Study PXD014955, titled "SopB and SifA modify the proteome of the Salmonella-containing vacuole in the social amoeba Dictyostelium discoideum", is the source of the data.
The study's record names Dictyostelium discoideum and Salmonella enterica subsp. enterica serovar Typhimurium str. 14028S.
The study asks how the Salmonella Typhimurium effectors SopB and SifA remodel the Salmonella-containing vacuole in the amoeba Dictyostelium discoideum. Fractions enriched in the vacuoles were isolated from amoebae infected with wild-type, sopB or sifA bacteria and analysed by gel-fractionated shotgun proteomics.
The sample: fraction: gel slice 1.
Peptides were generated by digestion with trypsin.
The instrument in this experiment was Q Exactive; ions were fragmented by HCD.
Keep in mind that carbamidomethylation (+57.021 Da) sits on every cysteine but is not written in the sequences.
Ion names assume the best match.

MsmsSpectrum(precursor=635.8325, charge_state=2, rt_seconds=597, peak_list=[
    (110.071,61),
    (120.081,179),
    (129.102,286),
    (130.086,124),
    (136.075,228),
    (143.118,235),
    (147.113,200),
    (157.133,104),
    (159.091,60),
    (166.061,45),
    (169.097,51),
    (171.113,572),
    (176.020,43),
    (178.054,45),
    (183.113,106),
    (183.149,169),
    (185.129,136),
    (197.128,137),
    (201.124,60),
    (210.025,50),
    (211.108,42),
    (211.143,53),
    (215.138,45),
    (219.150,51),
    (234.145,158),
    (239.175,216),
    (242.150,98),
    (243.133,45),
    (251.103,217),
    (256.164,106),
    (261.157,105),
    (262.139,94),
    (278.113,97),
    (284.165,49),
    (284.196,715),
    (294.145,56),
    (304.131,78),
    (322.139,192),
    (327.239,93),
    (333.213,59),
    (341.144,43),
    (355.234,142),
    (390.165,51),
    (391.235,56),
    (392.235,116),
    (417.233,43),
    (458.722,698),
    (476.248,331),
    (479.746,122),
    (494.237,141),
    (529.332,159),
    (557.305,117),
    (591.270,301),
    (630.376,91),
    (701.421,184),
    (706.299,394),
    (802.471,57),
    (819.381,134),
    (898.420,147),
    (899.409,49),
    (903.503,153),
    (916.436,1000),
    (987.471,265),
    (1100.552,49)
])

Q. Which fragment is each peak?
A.
y1-H2O	129.102
y1-NH3	130.086
a2	143.118
y1	147.113
internal AI-CO	157.133
internal AP	169.097
b2	171.113
internal PI-CO	183.149
internal AI	185.129
internal PI	211.143
internal AIA	256.164
b3	284.196
a4	327.239
b4	355.234
y9++	458.722
y5	476.248
y10++	494.237
y6	591.270
y7	706.299
y8	819.381
y9-H2O	898.420
y9-NH3	899.409
y9	916.436
y10	987.471
y11	1100.552

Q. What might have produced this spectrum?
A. VAIAPIDN[Deamidated]GNTGK, 98%

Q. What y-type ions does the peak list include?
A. y1, y5, y6, y7, y8, y9, y10 and y11.

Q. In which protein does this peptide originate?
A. Ras-related protein Rab-5A (rab5A, Q86JP3, Dictyostelium discoideum), residues 183 to 195.